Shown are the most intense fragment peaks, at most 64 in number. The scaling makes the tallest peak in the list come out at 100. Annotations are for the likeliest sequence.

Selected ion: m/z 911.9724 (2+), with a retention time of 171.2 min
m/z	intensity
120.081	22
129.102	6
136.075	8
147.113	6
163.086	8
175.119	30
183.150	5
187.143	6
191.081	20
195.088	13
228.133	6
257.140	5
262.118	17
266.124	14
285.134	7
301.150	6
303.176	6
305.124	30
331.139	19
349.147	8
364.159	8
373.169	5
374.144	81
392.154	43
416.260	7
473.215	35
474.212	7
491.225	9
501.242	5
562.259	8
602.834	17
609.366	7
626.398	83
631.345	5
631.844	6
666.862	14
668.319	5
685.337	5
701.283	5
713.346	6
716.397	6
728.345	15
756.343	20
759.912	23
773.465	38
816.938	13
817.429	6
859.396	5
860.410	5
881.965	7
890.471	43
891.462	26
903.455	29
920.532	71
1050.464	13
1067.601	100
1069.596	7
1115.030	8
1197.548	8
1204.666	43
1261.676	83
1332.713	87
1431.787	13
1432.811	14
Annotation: y1 at 175.12; y2 at 303.18; y3 at 416.26; y5 at 626.40; y6 at 773.47; y7 at 920.53; y8 at 1067.60; y9 at 1204.67; y9^2 at 602.83; y10 at 1261.68; y10^2 at 631.35; y11 at 1332.71; y11^2 at 666.86; y12 at 1431.79; y12^2 at 716.40; y13^2 at 759.91; y14^2 at 816.94; b1 at 191.08; b2 at 305.12; b3 at 392.15; b4 at 491.23; b5 at 562.26; b7 at 756.34; b9 at 1050.46; b10 at 1197.55; y5-17 at 609.37; b3-18 at 374.14; b4-18 at 473.22; a1 at 163.09; a3 at 364.16; a7 at 728.35; p-17^2 at 903.46; int GH at 195.09; int VAG at 228.13; int HF-28 at 257.14; int AGH at 266.12; int HF at 285.13; int NSV at 301.15; imm(F) at 120.08; y10^2 13C at 631.84
Suggested sequence: [Carbamyl]-FNSVAGHFFFPLLQR (confidence 99%)
Modified residues: carbamylation on the N-terminus | Molecular formula: C88H123N23O20 | Precursor mass error: -0.7 ppm | Organism: Homo sapiens | Observed mass: 1821.930 Da | Residues whose order the peaks leave open: P11-L12

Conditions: The sample material stems from Homo sapiens. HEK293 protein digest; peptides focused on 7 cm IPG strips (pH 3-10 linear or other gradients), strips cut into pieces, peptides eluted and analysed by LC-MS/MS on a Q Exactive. Experimental condition: run type: fraction series; strain: HEK293; material: cells; dose: 1 mg peptide; fraction: 06. For digestion, trypsin was used. Method used for fragmentation: HCD.